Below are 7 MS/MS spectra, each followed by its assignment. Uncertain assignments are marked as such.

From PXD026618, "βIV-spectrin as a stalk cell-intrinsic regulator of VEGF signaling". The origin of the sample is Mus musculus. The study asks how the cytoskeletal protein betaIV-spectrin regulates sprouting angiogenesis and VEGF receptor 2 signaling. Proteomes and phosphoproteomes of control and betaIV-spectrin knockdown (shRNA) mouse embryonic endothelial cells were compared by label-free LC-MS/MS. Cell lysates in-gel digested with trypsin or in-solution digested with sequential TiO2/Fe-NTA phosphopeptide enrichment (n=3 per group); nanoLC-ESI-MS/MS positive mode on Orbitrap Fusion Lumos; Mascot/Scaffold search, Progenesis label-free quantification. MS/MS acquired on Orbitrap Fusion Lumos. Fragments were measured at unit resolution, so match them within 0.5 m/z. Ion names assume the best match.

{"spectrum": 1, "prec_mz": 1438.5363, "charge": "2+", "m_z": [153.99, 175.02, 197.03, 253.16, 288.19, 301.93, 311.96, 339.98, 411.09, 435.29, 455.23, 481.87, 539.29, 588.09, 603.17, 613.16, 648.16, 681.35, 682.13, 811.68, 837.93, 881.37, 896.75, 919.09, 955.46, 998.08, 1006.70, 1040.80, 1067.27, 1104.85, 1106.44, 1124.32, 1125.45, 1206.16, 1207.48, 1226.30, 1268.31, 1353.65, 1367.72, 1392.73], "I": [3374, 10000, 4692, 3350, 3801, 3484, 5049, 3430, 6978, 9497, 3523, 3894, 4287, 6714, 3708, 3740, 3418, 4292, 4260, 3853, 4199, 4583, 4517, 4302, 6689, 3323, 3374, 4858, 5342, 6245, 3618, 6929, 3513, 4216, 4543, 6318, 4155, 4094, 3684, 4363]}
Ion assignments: -
Assignment: no peptide assigned

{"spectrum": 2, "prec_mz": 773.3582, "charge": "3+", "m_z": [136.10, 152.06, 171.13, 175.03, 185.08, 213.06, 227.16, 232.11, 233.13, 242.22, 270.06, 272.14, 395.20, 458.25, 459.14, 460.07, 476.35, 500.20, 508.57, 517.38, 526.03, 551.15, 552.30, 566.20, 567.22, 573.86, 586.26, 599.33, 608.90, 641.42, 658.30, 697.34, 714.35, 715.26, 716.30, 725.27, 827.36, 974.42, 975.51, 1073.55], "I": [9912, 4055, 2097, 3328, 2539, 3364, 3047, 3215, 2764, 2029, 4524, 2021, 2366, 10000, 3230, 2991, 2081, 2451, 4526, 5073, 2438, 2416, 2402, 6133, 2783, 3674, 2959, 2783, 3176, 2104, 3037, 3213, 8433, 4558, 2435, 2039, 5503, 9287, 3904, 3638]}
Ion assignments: -
Assignment: unknown

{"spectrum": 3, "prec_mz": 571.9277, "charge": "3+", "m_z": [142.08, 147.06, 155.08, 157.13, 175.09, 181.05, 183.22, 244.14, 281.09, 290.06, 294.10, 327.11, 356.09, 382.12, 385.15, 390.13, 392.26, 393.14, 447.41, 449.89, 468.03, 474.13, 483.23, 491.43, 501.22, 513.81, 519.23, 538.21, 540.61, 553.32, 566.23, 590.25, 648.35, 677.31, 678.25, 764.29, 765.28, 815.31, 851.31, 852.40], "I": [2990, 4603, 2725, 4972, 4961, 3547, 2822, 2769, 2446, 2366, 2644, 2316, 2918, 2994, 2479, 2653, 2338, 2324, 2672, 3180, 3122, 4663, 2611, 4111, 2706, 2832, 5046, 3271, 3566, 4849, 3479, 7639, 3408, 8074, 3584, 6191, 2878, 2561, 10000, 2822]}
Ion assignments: y1 +R = 175.09; y3 +NT = 390.13; y4 +E = 519.23; y5 +A = 590.25; y6 +S = 677.31; y8 +SS = 851.31; b3 +S[Phospho]ST = 356.09; y4-H2O = 501.22; b11-H3PO4^2 = 513.81; y1-H2O or b2-H3PO4 = 157.13; y7 or b7 = 764.29; y6 iso1 = 678.25
Assignment: S[Phospho]STPLPTVSSSAENTR
Assignment confidence: tentative
Competing matches: SS[Phospho]TPLPTVSSSAENTR, doubtful; SST[Phospho]PLPTVSSSAENTR, doubtful
Same sequence; the site is what is uncertain.

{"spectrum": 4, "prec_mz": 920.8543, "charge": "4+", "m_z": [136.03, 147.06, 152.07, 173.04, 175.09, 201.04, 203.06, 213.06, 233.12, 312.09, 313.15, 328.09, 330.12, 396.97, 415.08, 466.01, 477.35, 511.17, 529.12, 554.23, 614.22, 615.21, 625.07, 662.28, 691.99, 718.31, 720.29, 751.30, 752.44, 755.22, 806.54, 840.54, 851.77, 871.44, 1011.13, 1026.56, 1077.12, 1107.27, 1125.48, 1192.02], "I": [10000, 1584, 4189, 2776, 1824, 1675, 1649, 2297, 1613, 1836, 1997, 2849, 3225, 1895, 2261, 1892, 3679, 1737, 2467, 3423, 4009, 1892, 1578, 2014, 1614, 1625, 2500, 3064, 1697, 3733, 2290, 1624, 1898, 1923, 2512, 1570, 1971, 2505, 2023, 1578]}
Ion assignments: -
Assignment: unknown

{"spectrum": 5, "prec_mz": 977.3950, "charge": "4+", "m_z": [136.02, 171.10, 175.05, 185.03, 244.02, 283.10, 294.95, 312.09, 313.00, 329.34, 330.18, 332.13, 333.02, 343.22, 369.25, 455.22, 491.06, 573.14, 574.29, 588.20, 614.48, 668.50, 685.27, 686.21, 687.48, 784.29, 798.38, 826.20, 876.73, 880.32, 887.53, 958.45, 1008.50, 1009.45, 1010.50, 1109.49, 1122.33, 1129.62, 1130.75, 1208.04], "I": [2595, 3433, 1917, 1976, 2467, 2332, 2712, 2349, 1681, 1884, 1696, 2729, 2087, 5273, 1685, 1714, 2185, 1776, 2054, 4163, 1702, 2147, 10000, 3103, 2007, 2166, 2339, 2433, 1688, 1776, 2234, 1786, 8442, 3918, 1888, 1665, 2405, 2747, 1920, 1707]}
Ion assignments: -
Assignment: unassigned

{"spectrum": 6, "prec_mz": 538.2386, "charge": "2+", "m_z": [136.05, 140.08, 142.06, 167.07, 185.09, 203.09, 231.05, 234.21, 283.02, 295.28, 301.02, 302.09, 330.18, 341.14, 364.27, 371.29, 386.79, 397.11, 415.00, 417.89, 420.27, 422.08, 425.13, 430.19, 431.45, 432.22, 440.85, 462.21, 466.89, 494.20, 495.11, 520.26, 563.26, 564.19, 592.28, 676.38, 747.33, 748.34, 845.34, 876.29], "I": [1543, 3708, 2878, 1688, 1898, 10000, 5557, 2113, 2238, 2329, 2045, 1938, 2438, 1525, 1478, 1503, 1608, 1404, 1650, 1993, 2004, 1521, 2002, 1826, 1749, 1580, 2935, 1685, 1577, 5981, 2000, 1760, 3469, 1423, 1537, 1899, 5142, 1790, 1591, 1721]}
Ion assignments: y2 +SK = 234.21; y3 +Y = 397.11; y4 +P = 494.20; y7 +ALS[Phospho] = 845.34; b2 +TE = 231.05; b4 +AL = 415.00; y5-H3PO4 = 563.26; y6-H3PO4 = 676.38; y7-H3PO4 = 747.33; y8-H3PO4 = 876.29; a2 = 203.09; immonium Y = 136.05; y4 iso1 = 495.11; y7-H3PO4 iso1 = 748.34
Assignment: TEALS[Phospho]PYSK
Assignment confidence: confident
Mods: phosphorylation on S5
Intensity explained: 47%

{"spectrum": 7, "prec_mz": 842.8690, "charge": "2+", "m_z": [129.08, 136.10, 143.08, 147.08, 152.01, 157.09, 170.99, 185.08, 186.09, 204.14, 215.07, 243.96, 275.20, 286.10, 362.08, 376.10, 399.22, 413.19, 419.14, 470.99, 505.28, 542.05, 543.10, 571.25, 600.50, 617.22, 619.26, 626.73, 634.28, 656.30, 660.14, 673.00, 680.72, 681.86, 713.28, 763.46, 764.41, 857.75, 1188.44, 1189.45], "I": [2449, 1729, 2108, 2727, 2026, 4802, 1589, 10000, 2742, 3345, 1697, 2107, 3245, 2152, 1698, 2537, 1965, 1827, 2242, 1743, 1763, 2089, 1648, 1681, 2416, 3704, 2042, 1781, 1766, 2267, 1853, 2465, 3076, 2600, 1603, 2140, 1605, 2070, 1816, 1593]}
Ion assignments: -
Assignment: unidentified